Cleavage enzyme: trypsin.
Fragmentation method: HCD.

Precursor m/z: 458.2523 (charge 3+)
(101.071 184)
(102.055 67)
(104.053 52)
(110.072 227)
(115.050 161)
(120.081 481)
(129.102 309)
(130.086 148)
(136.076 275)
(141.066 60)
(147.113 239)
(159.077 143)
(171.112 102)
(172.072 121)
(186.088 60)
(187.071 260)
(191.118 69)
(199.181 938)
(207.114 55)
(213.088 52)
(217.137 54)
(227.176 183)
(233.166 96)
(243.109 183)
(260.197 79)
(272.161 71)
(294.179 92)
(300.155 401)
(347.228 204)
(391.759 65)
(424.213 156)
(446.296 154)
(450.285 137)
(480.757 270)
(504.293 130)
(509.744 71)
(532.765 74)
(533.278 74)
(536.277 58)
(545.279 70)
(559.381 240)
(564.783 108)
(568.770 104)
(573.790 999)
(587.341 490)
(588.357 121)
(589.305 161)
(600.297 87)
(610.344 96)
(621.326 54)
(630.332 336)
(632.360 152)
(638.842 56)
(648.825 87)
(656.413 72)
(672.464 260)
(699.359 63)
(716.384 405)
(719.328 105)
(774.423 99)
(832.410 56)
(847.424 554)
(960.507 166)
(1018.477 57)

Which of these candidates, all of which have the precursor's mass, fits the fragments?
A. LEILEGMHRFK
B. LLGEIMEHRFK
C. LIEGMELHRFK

Candidate B: LLGEIMEHRFK.

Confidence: 0.99
Explained peaks: 102.055 (E immonium), 104.053 (M immonium), 110.072 (H immonium), 120.081 (F immonium), 129.102 (y1-18), 130.086 (y1-17), 147.113 (y1), 159.077 (int. GE-28), 171.112 (int. LG), 187.071 (int. GE), 199.181 (a2), 227.176 (b2), 294.179 (y2), 300.155 (int. LGE), 424.213 (y6^2), 450.285 (y3), 480.757 (y7^2), 536.277 (y8-18^2), 545.279 (y8^2), 564.783 (y9-18^2), 573.790 (y9^2), 587.341 (y4), 621.326 (y10-18^2), 630.332 (y10^2), 699.359 (y5-17), 716.384 (y5), 847.424 (y6), 960.507 (y7)